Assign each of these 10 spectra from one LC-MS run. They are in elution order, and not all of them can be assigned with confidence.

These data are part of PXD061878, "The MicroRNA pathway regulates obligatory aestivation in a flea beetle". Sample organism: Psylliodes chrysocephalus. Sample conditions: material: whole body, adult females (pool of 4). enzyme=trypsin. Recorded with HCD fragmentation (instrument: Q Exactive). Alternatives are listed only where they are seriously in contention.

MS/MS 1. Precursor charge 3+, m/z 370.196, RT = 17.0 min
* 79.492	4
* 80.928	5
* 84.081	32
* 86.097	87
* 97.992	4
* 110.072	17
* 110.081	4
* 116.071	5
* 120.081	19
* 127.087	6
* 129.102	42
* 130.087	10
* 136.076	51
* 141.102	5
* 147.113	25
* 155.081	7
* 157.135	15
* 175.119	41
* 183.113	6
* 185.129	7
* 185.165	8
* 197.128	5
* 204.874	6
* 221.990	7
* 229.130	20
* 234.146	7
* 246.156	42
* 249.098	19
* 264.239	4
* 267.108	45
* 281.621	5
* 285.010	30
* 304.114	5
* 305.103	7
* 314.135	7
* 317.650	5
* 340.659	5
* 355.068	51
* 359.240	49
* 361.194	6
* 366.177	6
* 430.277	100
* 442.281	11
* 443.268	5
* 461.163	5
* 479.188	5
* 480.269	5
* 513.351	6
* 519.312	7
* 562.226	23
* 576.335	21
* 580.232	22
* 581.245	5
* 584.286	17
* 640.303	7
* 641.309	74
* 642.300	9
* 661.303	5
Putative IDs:
1. EHPDTVALAR	confident
Calculated mass: 1107.5673 Da
Fragment matches: 86.097 [imm L/I], 110.072 [imm H], 157.135 [internal AL-CO], 175.119 [y1], 185.129 [internal AL], 229.130 [y2-NH3], 246.156 [y2], 249.098 [b2-H2O], 267.108 [b2], 314.135 [internal PDT], 359.240 [y3], 430.277 [y4], 479.188 [b4], 562.226 [b5-H2O], 580.232 [b5]

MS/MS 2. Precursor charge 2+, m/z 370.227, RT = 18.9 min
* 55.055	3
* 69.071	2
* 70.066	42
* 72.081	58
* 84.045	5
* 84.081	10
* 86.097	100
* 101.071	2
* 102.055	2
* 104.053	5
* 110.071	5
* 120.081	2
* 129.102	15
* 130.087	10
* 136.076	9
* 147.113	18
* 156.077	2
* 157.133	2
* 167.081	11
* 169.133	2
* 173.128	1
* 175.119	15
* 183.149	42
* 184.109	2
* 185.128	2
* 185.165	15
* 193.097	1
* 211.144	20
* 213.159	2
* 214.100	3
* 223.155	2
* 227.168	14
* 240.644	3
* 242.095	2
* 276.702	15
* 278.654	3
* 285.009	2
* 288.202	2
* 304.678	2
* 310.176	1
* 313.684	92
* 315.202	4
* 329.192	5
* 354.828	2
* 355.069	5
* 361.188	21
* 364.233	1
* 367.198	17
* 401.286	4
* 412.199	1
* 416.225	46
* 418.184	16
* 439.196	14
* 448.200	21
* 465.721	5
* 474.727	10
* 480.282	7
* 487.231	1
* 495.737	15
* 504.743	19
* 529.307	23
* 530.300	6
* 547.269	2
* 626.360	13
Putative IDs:
1. LPLPGSR	doubtful
Fragment matches: 70.066 [imm P], 86.097 [imm L/I], 175.119 [y1], 183.149 [a2], 211.144 [b2], 304.678 [y6-H2O++], 313.684 [y6++], 416.225 [y4], 529.307 [y5], 626.360 [y6]

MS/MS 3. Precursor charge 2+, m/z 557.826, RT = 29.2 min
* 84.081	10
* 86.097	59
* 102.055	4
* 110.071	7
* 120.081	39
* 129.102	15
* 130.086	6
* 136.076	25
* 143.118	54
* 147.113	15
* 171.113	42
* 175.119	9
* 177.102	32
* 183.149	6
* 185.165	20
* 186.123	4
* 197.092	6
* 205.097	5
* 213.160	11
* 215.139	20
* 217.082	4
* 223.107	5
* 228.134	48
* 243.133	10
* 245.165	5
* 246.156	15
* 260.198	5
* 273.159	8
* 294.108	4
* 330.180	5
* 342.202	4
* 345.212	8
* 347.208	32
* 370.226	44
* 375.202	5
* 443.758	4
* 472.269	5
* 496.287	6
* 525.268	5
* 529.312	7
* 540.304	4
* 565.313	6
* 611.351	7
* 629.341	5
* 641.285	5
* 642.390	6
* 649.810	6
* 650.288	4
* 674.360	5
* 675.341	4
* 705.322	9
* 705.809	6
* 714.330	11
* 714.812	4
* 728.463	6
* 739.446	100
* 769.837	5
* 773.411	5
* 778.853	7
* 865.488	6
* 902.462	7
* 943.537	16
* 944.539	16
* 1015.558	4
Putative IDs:
1. GIGFPIERPK with an M+1 precursor	fairly confident
Calculated mass: 1112.6342 Da
Fragment matches: 84.081 [imm K-NH3], 86.097 [imm L/I], 102.055 [imm E], 120.081 [imm F], 129.102 [y1-H2O], 130.086 [y1-NH3], 143.118 [a2], 147.113 [y1], 171.113 [b2], 177.102 [internal GF-CO], 205.097 [internal GF], 215.139 [internal IE-CO], 228.134 [b3], 243.133 [internal IE], 347.208 [a4], 370.226 [y6++], 375.202 [b4], 443.758 [y7++], 472.269 [y8++], 496.287 [internal PIER], 529.312 [y4], 642.390 [y5], 739.446 [y6], 943.537 [y8], 944.539 [y8 M+1]

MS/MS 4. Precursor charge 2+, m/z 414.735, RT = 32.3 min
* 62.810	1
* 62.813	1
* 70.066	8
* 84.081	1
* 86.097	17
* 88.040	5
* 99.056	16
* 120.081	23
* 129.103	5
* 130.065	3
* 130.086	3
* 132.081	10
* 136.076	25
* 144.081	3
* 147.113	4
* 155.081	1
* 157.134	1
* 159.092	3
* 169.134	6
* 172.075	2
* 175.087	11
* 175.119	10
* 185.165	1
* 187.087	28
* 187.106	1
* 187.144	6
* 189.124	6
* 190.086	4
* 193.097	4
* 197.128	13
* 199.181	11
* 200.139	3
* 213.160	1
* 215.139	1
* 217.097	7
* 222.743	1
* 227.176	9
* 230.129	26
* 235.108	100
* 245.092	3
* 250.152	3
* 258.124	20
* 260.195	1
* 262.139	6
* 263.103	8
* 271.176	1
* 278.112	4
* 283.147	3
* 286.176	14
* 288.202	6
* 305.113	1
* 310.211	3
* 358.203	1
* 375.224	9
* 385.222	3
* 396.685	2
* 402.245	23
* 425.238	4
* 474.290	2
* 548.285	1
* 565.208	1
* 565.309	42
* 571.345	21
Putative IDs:
1. AWPVIDK	leaning
Fragment matches: 70.066 [imm P], 84.081 [imm K-NH3], 86.097 [imm L/I], 88.040 [imm D], 129.103 [y1-H2O], 130.086 [y1-NH3], 147.113 [y1], 159.092 [imm W], 230.129 [a2], 258.124 [b2], 262.139 [y2], 286.176 [y5++], 310.211 [internal PVI], 375.224 [y3], 425.238 [internal PVID], 474.290 [y4], 571.345 [y5]

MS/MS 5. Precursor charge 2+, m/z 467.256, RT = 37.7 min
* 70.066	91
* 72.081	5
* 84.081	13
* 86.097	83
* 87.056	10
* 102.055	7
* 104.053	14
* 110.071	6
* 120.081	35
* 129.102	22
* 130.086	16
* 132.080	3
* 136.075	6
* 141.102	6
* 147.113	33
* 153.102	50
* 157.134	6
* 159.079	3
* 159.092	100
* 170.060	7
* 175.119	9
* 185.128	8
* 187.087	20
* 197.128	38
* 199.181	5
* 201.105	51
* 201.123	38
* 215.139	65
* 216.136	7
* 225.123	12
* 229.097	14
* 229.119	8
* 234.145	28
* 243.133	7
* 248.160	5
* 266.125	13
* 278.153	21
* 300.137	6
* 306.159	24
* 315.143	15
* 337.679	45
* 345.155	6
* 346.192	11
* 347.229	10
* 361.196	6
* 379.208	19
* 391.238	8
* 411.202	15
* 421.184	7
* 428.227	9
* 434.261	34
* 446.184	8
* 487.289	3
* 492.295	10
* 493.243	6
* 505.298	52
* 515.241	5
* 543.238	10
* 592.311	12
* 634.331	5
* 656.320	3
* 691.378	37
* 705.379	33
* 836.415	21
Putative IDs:
1. ELWASLSK	fairly confident
Calculated mass: 932.4967 Da
Fragment matches: 84.081 [imm K-NH3], 86.097 [imm L/I], 102.055 [a1], 129.102 [y1-H2O], 130.086 [y1-NH3], 147.113 [y1], 159.092 [imm W], 201.123 [internal SL], 215.139 [a2], 216.136 [y2-H2O], 225.123 [b2-H2O], 234.145 [y2], 243.133 [b2], 337.679 [y6-NH3++], 345.155 [internal WAS], 346.192 [y6++], 347.229 [y3], 411.202 [b3-H2O], 434.261 [y4], 487.289 [y5-H2O], 505.298 [y5], 691.378 [y6]

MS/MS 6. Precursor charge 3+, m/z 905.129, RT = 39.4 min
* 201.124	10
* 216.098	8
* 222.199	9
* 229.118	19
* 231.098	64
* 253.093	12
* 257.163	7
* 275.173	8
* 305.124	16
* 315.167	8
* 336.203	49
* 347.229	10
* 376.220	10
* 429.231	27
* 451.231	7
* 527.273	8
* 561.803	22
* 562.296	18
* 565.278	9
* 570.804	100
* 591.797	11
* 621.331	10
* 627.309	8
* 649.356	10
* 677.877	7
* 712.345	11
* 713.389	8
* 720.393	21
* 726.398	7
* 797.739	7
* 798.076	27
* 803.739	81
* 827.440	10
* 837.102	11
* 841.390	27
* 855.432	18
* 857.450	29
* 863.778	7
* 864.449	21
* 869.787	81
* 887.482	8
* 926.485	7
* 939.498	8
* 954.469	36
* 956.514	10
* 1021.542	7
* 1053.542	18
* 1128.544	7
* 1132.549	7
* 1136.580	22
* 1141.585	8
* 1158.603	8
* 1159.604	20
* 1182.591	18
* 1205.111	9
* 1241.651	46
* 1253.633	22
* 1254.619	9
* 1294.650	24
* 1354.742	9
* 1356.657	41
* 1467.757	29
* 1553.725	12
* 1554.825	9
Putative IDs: none found

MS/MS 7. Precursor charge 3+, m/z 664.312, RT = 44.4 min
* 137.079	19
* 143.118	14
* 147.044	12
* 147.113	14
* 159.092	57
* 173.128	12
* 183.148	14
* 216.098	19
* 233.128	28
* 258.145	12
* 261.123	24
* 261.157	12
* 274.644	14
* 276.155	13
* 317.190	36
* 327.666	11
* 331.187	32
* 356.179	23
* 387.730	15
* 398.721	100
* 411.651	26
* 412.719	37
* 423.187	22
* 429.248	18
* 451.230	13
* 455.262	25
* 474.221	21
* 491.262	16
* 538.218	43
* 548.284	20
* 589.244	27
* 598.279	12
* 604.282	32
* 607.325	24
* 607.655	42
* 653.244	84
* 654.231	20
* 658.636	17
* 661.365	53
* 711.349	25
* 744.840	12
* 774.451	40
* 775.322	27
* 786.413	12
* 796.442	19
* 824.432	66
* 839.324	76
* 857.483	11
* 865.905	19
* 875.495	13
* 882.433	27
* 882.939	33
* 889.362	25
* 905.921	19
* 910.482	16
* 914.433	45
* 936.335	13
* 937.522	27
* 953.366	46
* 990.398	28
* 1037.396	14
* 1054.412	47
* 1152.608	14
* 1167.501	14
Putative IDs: not identified

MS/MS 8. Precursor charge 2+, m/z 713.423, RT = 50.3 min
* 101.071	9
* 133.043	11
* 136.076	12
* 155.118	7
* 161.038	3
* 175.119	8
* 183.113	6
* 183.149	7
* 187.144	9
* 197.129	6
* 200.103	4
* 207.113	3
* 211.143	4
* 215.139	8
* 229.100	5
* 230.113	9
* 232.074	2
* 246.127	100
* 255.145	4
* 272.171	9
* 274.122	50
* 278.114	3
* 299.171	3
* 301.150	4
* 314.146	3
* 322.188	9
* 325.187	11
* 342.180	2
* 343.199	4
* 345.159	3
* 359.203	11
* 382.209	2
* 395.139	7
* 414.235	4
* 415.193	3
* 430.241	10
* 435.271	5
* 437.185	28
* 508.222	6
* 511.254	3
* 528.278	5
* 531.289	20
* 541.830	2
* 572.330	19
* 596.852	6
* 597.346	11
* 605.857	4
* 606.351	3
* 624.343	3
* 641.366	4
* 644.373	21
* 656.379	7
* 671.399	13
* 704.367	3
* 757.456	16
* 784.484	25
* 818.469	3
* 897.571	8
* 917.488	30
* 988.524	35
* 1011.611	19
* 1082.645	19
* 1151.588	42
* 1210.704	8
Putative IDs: no reliable match

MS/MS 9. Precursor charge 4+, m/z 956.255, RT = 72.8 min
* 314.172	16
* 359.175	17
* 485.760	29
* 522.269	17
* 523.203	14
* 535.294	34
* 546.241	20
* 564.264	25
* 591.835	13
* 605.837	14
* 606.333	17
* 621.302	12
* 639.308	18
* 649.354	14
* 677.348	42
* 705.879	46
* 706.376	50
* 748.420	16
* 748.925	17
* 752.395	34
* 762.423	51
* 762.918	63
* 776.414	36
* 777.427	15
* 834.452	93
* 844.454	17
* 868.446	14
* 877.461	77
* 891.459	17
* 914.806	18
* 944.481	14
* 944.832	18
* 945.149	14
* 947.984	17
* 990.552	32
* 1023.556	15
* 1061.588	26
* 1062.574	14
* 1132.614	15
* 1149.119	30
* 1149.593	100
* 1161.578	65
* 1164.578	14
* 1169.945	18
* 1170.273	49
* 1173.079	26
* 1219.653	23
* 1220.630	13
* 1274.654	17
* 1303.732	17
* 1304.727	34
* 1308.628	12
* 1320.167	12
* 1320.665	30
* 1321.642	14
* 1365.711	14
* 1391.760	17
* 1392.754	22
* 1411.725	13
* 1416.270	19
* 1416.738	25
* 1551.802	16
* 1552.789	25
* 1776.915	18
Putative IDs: none found

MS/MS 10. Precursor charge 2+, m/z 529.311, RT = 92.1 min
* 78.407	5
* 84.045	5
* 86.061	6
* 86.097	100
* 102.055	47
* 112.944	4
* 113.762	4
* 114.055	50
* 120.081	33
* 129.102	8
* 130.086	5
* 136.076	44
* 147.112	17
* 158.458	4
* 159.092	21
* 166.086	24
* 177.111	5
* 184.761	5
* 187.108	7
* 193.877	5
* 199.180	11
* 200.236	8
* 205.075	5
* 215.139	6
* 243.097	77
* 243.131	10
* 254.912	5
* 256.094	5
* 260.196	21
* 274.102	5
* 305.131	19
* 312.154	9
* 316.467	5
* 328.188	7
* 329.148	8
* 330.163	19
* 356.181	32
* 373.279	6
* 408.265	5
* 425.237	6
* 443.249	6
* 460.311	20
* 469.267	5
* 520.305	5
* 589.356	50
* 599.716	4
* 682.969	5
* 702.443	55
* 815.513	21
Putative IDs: no confident match